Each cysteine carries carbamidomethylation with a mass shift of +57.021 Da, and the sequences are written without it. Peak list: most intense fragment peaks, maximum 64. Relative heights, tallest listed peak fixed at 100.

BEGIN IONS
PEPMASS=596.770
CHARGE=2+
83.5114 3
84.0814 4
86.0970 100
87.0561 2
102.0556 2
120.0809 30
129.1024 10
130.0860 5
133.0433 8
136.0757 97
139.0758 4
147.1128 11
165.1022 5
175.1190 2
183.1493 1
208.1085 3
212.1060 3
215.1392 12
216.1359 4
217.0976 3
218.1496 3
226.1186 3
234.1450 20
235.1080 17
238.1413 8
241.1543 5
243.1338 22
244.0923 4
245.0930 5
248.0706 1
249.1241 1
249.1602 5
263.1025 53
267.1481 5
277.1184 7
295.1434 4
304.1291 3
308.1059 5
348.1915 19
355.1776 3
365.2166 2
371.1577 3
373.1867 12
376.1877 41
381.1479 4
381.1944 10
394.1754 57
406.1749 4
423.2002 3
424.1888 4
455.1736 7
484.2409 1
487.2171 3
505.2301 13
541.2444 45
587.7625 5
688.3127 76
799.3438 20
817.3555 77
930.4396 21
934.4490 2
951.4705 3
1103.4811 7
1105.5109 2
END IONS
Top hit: (+27.99)-AYLEFFCSK 90%
Elemental formula: C56H77N11O16S
Matched intensity: 88%
Backbone bonds with an ion: 7 of 8
Fragment matches: 84.0814 is K-NH3 immonium; 86.0970 is L/I immonium; 102.0556 is E immonium; 120.0809 is F immonium; 129.1024 is y1-H2O; 130.0860 is y1-NH3; 133.0433 is C(cam) immonium; 136.0757 is Y immonium; 147.1128 is y1; 215.1392 is internal LE-CO; 216.1359 is y2-H2O; 234.1450 is y2; 235.1080 is a2; 243.1338 is internal LE; 245.0930 is b2-H2O; 248.0706 is internal CS; 249.1241 is internal EF-CO; 263.1025 is b2; 267.1481 is internal FF-CO; 277.1184 is internal EF; 295.1434 is internal FF; 308.1059 is internal FC; 348.1915 is a3; 376.1877 is b3; 394.1754 is y3; 406.1749 is internal EFF-H2O; 424.1888 is internal EFF; 455.1736 is internal FFC; 487.2171 is b4-H2O; 505.2301 is b4; 541.2444 is y4; 587.7625 is parent-H2O++; 688.3127 is y5; 799.3438 is y6-H2O; 817.3555 is y6; 930.4396 is y7

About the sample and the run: Sampled organism(s): Arabidopsis thaliana. Sample details: strain: Col-0; material: root; treatment: biotin 150 µM, 1 h; extract: streptavidin pull-down of biotinylated proteins. The peptides come from proteins digested with trypsin. Instrument | Q Exactive HF. Charge deconvolution was applied to those fragments whose charge was readable.